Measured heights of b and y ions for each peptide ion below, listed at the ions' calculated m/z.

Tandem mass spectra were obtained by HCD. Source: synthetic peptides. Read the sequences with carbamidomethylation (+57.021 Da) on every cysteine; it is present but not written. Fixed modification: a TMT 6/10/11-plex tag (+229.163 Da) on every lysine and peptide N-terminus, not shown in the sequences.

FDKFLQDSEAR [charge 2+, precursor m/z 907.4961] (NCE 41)
mz:175.119 int:470 "y1"
mz:246.156 int:789 "y2"
mz:375.199 int:30 "y3"
mz:377.239 int:120 "b1"
mz:462.231 int:999 "y4"
mz:492.266 int:450 "b2"
mz:555.342 int:70 "b5^2"
mz:577.258 int:100 "y5"
mz:619.371 int:70 "b6^2"
mz:661.867 int:180 "y9^2"
mz:676.884 int:230 "b7^2"
mz:705.316 int:50 "y6"
mz:719.380 int:20 "y10^2"
mz:720.400 int:40 "b8^2"
mz:784.922 int:70 "b9^2"
mz:818.400 int:90 "y7"
mz:849.523 int:110 "b3"
mz:965.469 int:90 "y8"
mz:996.592 int:110 "b4"
mz:1109.676 int:60 "b5"
mz:1237.734 int:60 "b6"
mz:1322.727 int:190 "y9"
mz:1352.761 int:170 "b7"
mz:1568.836 int:30 "b9"
mz:1639.873 int:90 "b10"

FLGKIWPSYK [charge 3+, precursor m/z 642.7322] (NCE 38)
mz:362.216 int:60 "y4^2"
mz:376.276 int:360 "y1"
mz:377.239 int:210 "b1"
mz:452.805 int:340 "b4^2"
mz:490.323 int:100 "b2"
mz:509.347 int:549 "b5^2"
mz:539.339 int:170 "y2"
mz:547.344 int:50 "b3"
mz:602.386 int:599 "b6^2"
mz:626.371 int:160 "y3"
mz:690.426 int:50 "y7^2"
mz:694.429 int:100 "b8^2"
mz:718.937 int:110 "y8^2"
mz:723.424 int:999 "y4"
mz:775.479 int:200 "y9^2"
mz:775.960 int:110 "b9^2"
mz:904.602 int:60 "b4"
mz:909.503 int:220 "y5"
mz:1017.686 int:90 "b5"
mz:1022.587 int:70 "y6"
mz:1203.765 int:30 "b6"

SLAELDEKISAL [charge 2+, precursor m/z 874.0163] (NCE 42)
mz:203.139 int:20 "y2"
mz:317.202 int:999 "b1"
mz:430.286 int:599 "b2"
mz:501.323 int:509 "b3"
mz:630.366 int:629 "b4"
mz:672.892 int:400 "b8^2"
mz:729.434 int:110 "b9^2"
mz:743.450 int:180 "b5"
mz:760.513 int:150 "y5"
mz:772.950 int:100 "b10^2"
mz:808.469 int:30 "b11^2"
mz:858.477 int:529 "b6"
mz:889.556 int:170 "y6"
mz:987.520 int:220 "b7"
mz:1117.667 int:50 "y8"
mz:1246.709 int:50 "y9"
mz:1317.746 int:50 "y10"
mz:1344.777 int:10 "b8"
mz:1430.830 int:30 "y11"

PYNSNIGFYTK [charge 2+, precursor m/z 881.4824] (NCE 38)
mz:327.223 int:80 "b1"
mz:376.276 int:999 "y1"
mz:477.323 int:699 "y2"
mz:490.286 int:480 "b2"
mz:604.329 int:519 "b3"
mz:640.387 int:500 "y3"
mz:691.361 int:260 "b4"
mz:787.455 int:180 "y4"
mz:805.404 int:829 "b5"
mz:844.477 int:619 "y5"
mz:918.488 int:310 "b6"
mz:957.561 int:180 "y6"
mz:975.510 int:250 "b7"
mz:1071.604 int:90 "y7"
mz:1122.578 int:190 "b8"
mz:1158.636 int:100 "y8"
mz:1272.679 int:70 "y9"
mz:1285.641 int:70 "b9"
mz:1386.689 int:30 "b10"
mz:1435.742 int:20 "y10"

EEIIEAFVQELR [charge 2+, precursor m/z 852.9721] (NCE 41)
mz:175.119 int:749 "y1"
mz:288.203 int:599 "y2"
mz:359.213 int:450 "b1"
mz:417.246 int:60 "y3"
mz:488.255 int:999 "b2"
mz:545.304 int:70 "y4"
mz:601.339 int:659 "b3"
mz:644.373 int:70 "y5"
mz:714.424 int:370 "b4"
mz:791.441 int:40 "y6"
mz:843.466 int:629 "b5"
mz:862.478 int:310 "y7"
mz:914.503 int:639 "b6"
mz:991.521 int:180 "y8"
mz:1061.572 int:290 "b7"
mz:1104.605 int:210 "y9"
mz:1160.640 int:70 "b8"
mz:1217.689 int:140 "y10"
mz:1288.699 int:30 "b9"
mz:1346.731 int:140 "y11"